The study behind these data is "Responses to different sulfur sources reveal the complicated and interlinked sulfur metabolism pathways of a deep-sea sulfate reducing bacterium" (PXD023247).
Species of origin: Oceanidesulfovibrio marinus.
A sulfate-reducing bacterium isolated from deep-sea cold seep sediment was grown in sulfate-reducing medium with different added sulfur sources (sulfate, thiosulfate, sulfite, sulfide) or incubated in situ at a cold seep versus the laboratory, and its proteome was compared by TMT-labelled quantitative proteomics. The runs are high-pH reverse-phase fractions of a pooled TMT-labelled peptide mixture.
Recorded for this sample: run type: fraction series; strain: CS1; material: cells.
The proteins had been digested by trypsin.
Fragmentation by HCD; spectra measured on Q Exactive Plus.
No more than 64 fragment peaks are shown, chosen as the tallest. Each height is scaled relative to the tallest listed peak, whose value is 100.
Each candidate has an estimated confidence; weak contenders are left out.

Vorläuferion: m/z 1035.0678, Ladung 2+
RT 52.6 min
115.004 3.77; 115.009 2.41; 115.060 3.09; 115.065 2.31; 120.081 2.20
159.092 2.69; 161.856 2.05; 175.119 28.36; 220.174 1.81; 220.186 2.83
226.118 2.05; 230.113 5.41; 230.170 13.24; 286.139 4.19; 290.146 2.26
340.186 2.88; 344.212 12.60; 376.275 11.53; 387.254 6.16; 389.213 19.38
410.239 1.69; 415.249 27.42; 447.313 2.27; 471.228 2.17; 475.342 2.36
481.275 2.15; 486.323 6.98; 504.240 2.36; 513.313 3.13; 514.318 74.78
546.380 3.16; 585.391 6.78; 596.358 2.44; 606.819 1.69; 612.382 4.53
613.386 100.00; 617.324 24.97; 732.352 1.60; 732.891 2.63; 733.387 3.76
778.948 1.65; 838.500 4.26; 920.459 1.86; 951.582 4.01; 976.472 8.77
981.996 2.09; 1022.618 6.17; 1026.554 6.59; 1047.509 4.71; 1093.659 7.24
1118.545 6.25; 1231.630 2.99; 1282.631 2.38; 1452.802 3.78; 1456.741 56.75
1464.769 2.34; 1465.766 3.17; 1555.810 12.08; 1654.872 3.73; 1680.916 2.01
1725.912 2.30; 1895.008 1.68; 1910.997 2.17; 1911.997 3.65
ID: (tmt)-NAVVPQLAAPFDLDVDR (0.99)
Mods: a TMT 6/10/11-plex tag on the N-terminus
Calculated monoisotopic mass: 2068.1156 Da
Precursor error: +2.6 ppm
Intensity explained: 84%
From protein: 16S rRNA (Guanine(966)-N(2))-methyltransferase RsmD (rsmD, A0ABX6NAC2)
Organism: Oceanidesulfovibrio marinus
Observed mass: 2068.121 Da
Fragment ions:
F immonium: 120.08
y1: 175.12
int PQ: 226.12
whole tag: 230.17
y2: 290.15
b1: 344.21
a2: 387.25
y3: 389.21
int PQLA: 410.24
b2: 415.25
int PQLAA: 481.28
a3: 486.32
y4: 504.24
b3: 514.32
a4: 585.39
b4-NH3: 596.36
b4: 613.39
y5: 617.32
y6: 732.35
b6: 838.50
b7: 951.58
y8: 976.47
b8: 1022.62
precursor-NH3²⁺: 1026.55
y9: 1047.51
b9: 1093.66
y10: 1118.55
y11: 1231.63
b12: 1452.80
y13: 1456.74
y14: 1555.81
y15: 1654.87
b14: 1680.92
y16: 1725.91
b16: 1895.01